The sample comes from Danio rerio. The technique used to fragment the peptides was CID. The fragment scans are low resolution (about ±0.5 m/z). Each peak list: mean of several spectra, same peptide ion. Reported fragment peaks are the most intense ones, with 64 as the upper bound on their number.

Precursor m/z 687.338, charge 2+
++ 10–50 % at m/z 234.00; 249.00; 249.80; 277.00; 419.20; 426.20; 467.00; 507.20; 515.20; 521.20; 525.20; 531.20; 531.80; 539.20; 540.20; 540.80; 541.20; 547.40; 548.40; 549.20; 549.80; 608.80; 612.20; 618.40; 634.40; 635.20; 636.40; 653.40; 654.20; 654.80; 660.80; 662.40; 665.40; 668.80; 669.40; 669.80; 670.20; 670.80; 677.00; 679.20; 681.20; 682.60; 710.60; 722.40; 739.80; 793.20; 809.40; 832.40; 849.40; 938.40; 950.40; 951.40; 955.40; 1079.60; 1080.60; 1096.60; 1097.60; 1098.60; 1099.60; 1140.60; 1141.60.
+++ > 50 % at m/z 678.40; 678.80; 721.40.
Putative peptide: IYFTQSSGAGQSK [99%]
Explained intensity: 45%
Identified fragments: 419.20 y4, 547.40 y6, 634.40 y7, 721.40 y8, 849.40 y9, 950.40 y10, 1097.60 y11, 549.20 y11^2, 525.20 b4, 653.40 b5, 955.40 b9, 1140.60 b11, 832.40 y9-NH3, 1079.60 y11-H2O, 809.40 b7-H2O, 938.40 b9-NH3, 678.80 precursor-H2O^2, 548.40 y6 iso1, 722.40 y8 iso1, 951.40 y10 iso1, 1098.60 y11 iso1, 1141.60 b11 iso1